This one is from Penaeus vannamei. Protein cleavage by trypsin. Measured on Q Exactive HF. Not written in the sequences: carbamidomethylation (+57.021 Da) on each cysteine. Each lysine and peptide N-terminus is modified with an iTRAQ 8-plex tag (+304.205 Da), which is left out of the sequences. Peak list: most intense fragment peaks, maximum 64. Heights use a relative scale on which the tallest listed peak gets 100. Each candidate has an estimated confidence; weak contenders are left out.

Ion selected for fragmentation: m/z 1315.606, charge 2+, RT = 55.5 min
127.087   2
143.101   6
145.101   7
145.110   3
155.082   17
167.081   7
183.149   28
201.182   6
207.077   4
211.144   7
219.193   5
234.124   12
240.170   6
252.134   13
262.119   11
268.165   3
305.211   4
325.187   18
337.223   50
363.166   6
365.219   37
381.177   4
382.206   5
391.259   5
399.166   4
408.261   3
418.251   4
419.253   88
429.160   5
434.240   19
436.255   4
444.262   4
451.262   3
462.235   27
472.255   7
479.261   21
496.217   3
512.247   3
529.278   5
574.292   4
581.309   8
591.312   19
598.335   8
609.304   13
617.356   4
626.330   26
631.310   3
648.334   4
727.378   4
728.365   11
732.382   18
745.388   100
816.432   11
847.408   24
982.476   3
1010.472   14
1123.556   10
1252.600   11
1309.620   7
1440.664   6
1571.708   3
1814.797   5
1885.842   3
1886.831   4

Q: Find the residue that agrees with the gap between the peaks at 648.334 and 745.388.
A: With a residue mass of 97.053, proline (P) matches the gap of 97.054.

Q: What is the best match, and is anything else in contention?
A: NPTDDYLEGMMNEAPGPINFT
Probability correct: 0.99

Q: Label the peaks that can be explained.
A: int PG-CO = 127.087, int PG = 155.082, int PI-CO = 183.149, int PI = 211.144, int NF-CO = 234.124, int PGP = 252.134, int NF = 262.119, int GPI = 268.165, cleaved tag = 305.211, int PIN = 325.187, y3-H2O = 363.166, int PGPI = 365.219, y3 = 381.177, int GPIN = 382.206, a1 = 391.259, b1 = 419.253, int PTDD = 429.160, int PINF = 472.255, int PGPIN = 479.261, y5-NH3 = 574.292, y5 = 591.312, b3 = 617.356, int PGPINF = 626.330, y6-NH3 = 631.310, y6 = 648.334, y7-H2O = 727.378, y7-NH3 = 728.365, b4 = 732.382, y7 = 745.388, y8 = 816.432, b5 = 847.408, a6 = 982.476, b6 = 1010.472, b7 = 1123.556, b8 = 1252.600, b9 = 1309.620, b10 = 1440.664, b11 = 1571.708, b13 = 1814.797